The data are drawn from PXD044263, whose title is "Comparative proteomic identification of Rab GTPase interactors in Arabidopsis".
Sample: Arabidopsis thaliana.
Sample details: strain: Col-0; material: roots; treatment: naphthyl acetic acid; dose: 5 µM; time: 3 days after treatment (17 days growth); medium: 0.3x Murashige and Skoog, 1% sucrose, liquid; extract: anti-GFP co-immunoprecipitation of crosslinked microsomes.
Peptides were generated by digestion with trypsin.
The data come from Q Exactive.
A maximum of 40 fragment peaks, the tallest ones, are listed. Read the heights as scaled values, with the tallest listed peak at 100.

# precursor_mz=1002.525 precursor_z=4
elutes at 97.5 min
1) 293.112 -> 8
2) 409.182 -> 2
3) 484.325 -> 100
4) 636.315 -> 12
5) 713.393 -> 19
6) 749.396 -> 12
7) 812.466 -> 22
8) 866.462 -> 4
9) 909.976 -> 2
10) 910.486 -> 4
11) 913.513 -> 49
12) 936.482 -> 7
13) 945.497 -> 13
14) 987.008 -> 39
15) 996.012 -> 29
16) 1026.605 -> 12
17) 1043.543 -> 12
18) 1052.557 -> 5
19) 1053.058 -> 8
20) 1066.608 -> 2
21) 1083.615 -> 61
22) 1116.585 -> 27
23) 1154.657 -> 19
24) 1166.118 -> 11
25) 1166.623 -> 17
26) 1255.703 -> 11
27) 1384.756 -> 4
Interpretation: VGHDNLIGEIIRLEGDSATIQVYEETAGLTVNDPVLR 0.99
Monoisotopic mass: 4006.0647 Da
Explained intensity: 100%
Bond coverage: 19 of 36
Source protein: V-type proton ATPase catalytic subunit A (VHA-A, O23654)
Taxon: Arabidopsis thaliana
Observed mass: 4006.071 Da
Order not shown by the fragments: V1-D4, N5-L6, G8-D16, Y23-E24, N32-D33, P34-R37
Fragment matches: 484.325 y4, 713.393 y6 +ND, 812.466 y7 +V, 913.513 y8 +T, 1026.605 y9 +L, 1083.615 y10 +G, 1154.657 y11 +A, 1255.703 y12 +T, 1384.756 y13 +E, 409.182 b4, 636.315 b6 +NL, 749.396 b7 +I, 866.462 b16(2+), 909.976 b17(2+) +S, 945.497 b18(2+) +A, 996.012 b19(2+) +T, 1052.557 b20(2+) +I, 1116.585 b21(2+) +Q, 1166.118 b22(2+) +V, 1066.608 y10-NH3, 936.482 b18-H2O(2+), 987.008 b19-H2O(2+), 1043.543 b20-H2O(2+), 293.112 int. YE, 910.486 b17(2+) M+1, 1053.058 b20(2+) M+1, 1166.623 b22(2+) M+1